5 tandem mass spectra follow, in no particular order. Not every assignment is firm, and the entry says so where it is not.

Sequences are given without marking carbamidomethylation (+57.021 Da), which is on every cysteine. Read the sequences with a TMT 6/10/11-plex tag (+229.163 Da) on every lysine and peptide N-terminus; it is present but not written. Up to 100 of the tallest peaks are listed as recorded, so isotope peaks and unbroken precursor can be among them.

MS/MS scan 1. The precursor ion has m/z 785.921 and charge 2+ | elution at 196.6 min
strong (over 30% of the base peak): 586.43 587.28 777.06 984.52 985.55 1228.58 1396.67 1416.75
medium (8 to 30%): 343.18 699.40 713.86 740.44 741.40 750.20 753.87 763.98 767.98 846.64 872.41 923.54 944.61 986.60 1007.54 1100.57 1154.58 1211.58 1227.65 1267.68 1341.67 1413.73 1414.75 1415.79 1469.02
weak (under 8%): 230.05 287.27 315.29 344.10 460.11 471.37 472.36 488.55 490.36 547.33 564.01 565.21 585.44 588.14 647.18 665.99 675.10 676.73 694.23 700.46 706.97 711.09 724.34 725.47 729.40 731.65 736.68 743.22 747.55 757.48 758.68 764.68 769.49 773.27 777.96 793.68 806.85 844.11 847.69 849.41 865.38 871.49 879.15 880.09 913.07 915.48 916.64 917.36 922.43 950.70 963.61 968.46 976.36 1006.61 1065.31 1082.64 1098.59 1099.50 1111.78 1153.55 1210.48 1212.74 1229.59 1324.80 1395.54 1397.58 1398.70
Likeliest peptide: LQDLFCFLER via the M+1 peak (prob. 0.75); LQ(deam)DLFCFLER (prob. 0.25)
A deamidated peptide is hard to tell from a heavier isotope of the unmodified one.
Neutral mass: 1569.827 Da (M+1 peak)
Assigned peaks, assuming the first:
315.29  a1
343.18  b1
471.37  b2
547.33  y4-NH3
586.43  b3
699.40  b4
700.46  b4 iso1
724.34  y5
846.64  b5
871.49  y6
984.52  y7
1006.61  b6
1099.50  y8
1153.55  b7
1210.48  y9-NH3
1227.65  y9

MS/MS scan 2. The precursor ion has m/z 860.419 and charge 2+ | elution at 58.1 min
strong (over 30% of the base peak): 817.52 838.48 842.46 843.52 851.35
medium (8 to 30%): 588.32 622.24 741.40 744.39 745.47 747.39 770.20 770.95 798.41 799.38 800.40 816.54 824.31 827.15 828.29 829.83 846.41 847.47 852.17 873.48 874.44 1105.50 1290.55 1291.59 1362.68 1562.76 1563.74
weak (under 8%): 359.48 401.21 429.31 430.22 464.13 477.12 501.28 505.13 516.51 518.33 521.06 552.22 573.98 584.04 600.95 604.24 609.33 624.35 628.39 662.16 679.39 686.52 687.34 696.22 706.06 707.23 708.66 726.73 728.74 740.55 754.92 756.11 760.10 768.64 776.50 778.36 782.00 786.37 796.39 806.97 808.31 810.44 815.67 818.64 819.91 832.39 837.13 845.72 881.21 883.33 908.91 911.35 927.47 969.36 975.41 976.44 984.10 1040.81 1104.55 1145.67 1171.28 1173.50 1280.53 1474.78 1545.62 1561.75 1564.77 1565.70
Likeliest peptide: GAAWEEPSSGNGTAR via the M+1 peak (prob. 0.70); something else (prob. 0.30)
Neutral mass: 1718.823 Da (M+1 peak)
Assigned peaks:
401.21  a3
429.31  b3
501.28  y5-NH3
518.33  y5
744.39  b5
828.29  y9-H2O
846.41  y9
851.35  prec-H2O^2+
873.48  b6
975.41  y10
1104.55  y11
1290.55  y12

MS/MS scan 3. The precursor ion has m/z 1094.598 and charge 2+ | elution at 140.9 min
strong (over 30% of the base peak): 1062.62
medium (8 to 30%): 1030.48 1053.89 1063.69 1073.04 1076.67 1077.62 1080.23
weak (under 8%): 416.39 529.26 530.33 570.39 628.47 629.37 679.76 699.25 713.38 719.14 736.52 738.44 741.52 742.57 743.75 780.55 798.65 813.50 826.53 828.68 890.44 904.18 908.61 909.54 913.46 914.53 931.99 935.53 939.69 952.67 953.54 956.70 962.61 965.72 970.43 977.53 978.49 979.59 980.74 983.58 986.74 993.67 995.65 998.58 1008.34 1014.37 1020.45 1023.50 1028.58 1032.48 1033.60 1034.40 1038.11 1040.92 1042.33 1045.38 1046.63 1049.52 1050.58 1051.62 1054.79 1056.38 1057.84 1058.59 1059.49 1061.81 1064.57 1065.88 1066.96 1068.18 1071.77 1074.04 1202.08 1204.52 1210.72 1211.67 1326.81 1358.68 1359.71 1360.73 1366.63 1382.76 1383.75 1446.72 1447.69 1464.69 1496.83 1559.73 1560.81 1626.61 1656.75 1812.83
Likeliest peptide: GEIVIGGQNISM(ox)GYFK via the M+1 peak (prob. 0.75); something else (prob. 0.25)
Neutral mass: 2187.181 Da (M+1 peak)
Assigned peaks:
416.39  b2
529.26  b3
628.47  b4
629.37  b4 iso1
741.52  b5
742.57  b5 iso1
977.53  y6
978.49  y6 iso1
1446.72  y11

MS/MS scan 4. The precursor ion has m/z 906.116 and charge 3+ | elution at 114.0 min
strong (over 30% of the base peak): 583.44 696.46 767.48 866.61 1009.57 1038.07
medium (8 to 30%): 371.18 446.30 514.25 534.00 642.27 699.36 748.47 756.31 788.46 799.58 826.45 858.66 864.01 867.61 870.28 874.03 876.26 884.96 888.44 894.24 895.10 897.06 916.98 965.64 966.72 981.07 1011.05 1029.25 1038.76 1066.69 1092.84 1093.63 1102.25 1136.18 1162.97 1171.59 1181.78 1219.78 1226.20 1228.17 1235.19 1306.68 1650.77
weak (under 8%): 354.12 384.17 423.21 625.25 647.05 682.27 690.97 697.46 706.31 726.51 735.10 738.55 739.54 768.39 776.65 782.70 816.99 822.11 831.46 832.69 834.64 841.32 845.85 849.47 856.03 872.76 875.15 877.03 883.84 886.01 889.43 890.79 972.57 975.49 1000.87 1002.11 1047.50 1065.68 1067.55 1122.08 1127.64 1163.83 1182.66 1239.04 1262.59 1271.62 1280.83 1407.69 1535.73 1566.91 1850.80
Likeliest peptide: QQNCQGGFSSTQ(-nh3)DTVVALHALSR (prob. 0.65); something else (prob. 0.35)
Neutral mass: 2715.326 Da
Assigned peaks:
446.30  y4
534.00  y10^2+
583.44  y5
696.46  y6
767.48  y7
816.99  b13-H2O^2+
866.61  y8
867.61  y8 iso1
876.26  b14^2+
888.44  b5
889.43  b5 iso1
916.98  b15-H2O^2+
965.64  y9
966.72  y9 iso1
975.49  b16^2+
1002.11  b17-H2O^2+
1011.05  b17^2+
1066.69  y10
1136.18  b19^2+
1181.78  y11
1182.66  y11 iso1
1228.17  b21^2+
1271.62  b22^2+
1306.68  b10-NH3
1407.69  b11-NH3
1535.73  b12
1650.77  b13
1850.80  b15

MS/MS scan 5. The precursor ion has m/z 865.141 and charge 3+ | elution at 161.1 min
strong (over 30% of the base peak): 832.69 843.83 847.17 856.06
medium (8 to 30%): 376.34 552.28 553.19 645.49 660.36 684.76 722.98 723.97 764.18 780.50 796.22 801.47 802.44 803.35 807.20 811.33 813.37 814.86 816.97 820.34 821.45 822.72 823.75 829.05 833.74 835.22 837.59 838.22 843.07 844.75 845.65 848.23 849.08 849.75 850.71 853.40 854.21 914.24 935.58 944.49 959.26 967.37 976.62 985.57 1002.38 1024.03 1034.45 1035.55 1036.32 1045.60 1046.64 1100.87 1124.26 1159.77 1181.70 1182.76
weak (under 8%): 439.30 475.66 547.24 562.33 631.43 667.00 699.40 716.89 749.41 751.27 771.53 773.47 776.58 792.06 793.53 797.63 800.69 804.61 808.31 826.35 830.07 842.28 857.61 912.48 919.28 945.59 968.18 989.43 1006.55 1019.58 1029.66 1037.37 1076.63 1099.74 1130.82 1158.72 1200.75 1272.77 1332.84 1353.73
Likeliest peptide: EKFSPLTANLM(ox)NLLAEN(deam)GR (prob. 0.98)
Modifications: oxidation on M11 and deamidation on N17 | Formula: C108[13C]8H191N27[15N]2O35S | Monoisotopic mass: 2592.3987 Da | Neutral mass: 2592.401 Da | Order not fixed by the main ion series: E1-S4, P5-N9, A15-E16, G18-R19
Assigned peaks:
547.24  y5
660.36  y6
699.40  b2-NH3
723.97  b9^2+
773.47  y7
780.50  b10^2+
822.72  y15^2+
854.21  b11^2+
1024.03  b14^2+
1029.66  b5-H2O
1034.45  y9
1124.26  b16^2+
1181.70  b17^2+

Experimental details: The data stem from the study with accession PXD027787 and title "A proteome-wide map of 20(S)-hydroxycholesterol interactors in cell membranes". organism=Mus musculus. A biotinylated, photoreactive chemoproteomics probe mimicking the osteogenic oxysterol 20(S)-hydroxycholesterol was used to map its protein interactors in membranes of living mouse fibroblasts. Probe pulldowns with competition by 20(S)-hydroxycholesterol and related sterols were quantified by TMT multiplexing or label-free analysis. enzyme=trypsin. Fragmentation used: CID. Fragments were measured at unit resolution, so match them within 0.5 m/z.